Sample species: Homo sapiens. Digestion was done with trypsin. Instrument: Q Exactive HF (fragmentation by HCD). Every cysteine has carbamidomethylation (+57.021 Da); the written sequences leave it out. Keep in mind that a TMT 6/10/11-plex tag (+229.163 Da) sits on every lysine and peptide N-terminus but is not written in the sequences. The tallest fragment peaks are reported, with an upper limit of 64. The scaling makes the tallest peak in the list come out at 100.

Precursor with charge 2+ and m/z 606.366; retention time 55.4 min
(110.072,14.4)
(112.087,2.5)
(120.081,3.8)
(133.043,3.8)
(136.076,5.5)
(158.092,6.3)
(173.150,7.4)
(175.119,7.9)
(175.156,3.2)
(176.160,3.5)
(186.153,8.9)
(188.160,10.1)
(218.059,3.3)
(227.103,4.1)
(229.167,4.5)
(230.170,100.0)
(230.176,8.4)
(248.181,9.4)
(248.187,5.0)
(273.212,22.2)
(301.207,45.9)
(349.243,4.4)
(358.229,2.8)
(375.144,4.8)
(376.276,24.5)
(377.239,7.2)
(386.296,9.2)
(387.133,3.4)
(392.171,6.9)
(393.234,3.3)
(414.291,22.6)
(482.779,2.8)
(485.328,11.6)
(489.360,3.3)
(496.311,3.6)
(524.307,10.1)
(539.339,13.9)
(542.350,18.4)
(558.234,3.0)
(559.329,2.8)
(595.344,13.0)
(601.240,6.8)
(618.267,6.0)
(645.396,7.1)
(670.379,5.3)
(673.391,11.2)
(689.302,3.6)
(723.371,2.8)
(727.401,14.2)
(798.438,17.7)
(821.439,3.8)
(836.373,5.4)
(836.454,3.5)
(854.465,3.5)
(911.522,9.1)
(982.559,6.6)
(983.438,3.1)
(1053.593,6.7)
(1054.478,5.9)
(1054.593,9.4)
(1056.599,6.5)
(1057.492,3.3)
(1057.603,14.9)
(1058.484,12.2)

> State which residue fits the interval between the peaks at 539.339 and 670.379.
Gap 131.040: methionine (M), residue mass 131.040.

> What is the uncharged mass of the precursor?
1210.717 Da. Working: subtract the proton mass 1.00728 from the m/z, then multiply by 2.

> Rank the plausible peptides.
AIAGMYK 0.99

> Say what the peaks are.
m/z 136.076: immonium Y
m/z 230.170: tag ion
m/z 273.212: a1
m/z 301.207: b1
m/z 376.276: y1
m/z 386.296: a2
m/z 414.291: b2
m/z 485.328: b3
m/z 539.339: y2
m/z 542.350: b4
m/z 645.396: a5
m/z 670.379: y3
m/z 673.391: b5
m/z 727.401: y4
m/z 798.438: y5
m/z 836.454: b6
m/z 911.522: y6
Probably co-isolated: FFAPECGR, charge 2, m/z 606.81; its peaks: y1 175.119, y3 392.171, b2 524.307, b3 595.344, y5 618.267, y6 689.302, b5 821.439, y7 836.373